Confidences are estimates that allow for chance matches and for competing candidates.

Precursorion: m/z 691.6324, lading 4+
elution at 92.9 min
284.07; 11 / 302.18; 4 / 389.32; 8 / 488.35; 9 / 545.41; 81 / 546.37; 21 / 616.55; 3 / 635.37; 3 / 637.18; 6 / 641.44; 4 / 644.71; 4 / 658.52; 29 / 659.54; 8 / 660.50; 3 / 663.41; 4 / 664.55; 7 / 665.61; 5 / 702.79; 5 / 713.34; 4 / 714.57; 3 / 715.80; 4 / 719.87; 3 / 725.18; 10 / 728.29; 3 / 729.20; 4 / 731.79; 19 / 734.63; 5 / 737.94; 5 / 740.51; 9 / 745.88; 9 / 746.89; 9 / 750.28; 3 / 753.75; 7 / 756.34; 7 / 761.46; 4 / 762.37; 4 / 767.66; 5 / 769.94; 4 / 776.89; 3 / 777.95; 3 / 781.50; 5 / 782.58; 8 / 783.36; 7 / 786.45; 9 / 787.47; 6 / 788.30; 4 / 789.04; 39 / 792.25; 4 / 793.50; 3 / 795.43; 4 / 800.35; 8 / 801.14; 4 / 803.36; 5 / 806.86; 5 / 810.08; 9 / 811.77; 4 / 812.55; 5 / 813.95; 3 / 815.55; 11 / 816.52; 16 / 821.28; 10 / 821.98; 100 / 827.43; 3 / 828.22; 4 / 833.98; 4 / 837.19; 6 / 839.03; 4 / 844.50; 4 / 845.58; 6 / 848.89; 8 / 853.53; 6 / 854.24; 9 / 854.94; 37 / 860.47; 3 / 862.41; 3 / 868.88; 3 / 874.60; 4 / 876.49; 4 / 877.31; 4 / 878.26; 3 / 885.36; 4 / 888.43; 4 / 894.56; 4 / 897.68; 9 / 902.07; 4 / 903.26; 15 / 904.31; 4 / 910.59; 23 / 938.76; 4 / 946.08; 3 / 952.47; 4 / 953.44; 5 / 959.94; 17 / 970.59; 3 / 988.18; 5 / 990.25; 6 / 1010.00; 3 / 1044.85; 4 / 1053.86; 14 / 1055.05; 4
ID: DSVVEQILKFSKKGM(+15.99)SPSQIGVTLR, probability 0.99
Mods: oxidation on M15
Molecular formula: C121H207N33O38S
Precursor error: +0.2 ppm
Matched intensity: 30%
Bonds covered: 10 of 24
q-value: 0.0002
Protein: Small ribosomal subunit protein uS15 (rps13, P28189)
Observed mass: 2762.500 Da
Residues whose order the peaks leave open: D1-S2, V4-E5, Q6-M15, P17-S18, T23-R25
Labelled peaks: 302.18 [b3], 389.32 [y3], 488.35 [y4], 545.41 [y5], 546.37 [y5 M+1], 658.52 [y6], 659.54 [y6 M+1], 740.51 [b20 3+], 745.88 [y20 3+], 786.45 [y7], 854.24 [b15 2+], 854.94 [y23 3+], 897.68 [b16 2+], 970.59 [y9], 1053.86 [y19 2+ or b19 2+]

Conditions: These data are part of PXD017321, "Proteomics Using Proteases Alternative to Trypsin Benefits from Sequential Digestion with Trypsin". Source organism: Schizosaccharomyces pombe OY26. Note that the data were acquired on LTQ Orbitrap Elite with CID fragmentation. Low-resolution MS/MS; allow 0.5 m/z on fragment masses.